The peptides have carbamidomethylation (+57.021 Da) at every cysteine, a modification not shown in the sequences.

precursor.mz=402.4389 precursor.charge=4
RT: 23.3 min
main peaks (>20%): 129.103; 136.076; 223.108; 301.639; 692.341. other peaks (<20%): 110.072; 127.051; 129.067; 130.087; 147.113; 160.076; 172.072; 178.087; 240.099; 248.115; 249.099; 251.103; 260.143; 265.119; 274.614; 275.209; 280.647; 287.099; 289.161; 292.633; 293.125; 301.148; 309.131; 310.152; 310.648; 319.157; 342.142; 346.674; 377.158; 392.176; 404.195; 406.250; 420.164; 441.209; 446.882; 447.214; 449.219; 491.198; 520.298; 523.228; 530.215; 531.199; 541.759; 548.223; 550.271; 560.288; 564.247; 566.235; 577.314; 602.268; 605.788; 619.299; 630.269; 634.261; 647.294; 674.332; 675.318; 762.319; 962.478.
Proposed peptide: SYEQHNGVDGNMKK
Conf.: confident
Mods: none
Theoretical neutral mass: 1605.7206 Da
Mass error: +3.7 ppm
Explained intensity: 61%
Taxon: Homo sapiens
Neutral mass: 1605.726 Da
Identified fragments: 147.113 is y1 | 275.209 is y2 | 406.250 is y3 | 520.298 is y4 | 577.314 is y5 | 289.161 is y5^2+ | 692.341 is y6 | 346.674 is y6^2+ | 962.478 is y9 | 550.271 is y10^2+ | 251.103 is b2 | 129.103 is y1-H2O | 130.087 is y1-NH3 | 560.288 is y5-NH3 | 280.647 is y5-NH3^2+ | 674.332 is y6-H2O | 675.318 is y6-NH3 | 541.759 is y10-NH3^2+ | 605.788 is y11-NH3^2+ | 223.108 is a2 | 172.072 is int. NG | 260.143 is int. MK | 287.099 is int. DGN | 309.131 is int. HNG | 110.072 is imm H | 136.076 is imm Y

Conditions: Taxon: Homo sapiens. Digest: trypsin. The spectra were recorded with HCD fragmentation.